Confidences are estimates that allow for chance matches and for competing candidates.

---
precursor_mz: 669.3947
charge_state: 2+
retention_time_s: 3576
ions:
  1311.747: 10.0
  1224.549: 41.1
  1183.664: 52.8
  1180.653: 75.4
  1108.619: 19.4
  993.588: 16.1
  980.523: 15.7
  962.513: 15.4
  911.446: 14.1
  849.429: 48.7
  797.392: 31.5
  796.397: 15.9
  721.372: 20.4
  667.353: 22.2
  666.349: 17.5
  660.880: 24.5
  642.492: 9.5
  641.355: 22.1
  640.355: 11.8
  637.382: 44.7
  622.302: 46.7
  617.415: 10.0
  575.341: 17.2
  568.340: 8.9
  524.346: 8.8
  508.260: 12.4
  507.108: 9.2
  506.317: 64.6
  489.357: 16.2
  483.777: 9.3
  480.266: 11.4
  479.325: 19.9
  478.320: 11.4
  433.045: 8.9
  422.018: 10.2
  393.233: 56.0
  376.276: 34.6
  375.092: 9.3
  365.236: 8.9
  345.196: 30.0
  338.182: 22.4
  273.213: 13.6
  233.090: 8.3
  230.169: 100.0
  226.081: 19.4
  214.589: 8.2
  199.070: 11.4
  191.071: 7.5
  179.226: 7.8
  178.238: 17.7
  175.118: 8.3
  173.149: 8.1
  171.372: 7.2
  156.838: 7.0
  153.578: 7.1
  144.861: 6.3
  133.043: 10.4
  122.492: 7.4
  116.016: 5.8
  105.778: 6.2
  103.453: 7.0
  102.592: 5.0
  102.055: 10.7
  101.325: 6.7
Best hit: (tmt)-DYNVQIK(tmt) (confidence 0.99)
PTMs: a TMT 6/10/11-plex tag on the N-terminus and a TMT 6/10/11-plex tag on K7; Mass error: -0.6 ppm; Intensity explained: 31%; Cleavages seen: 6 of 6; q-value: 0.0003; Source protein: Vigilin (HDLBP, A0ABI7XHM9); Measured neutral mass: 1336.775 Da; Residues the ladder does not order: none
Peak labels: [(230.169, "tag ion"), (345.196, "b1"), (376.276, "y1"), (480.266, "a2"), (489.357, "y2"), (508.260, "b2"), (617.415, "y3"), (622.302, "b3"), (660.880, "precursor-NH3^2"), (721.372, "b4"), (849.429, "b5"), (962.513, "b6"), (993.588, "y6")]

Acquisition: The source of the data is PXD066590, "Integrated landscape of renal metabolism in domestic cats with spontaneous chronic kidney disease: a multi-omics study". Derived from Felis catus. Cleaved with trypsin. Instrument used: Orbitrap Fusion Lumos.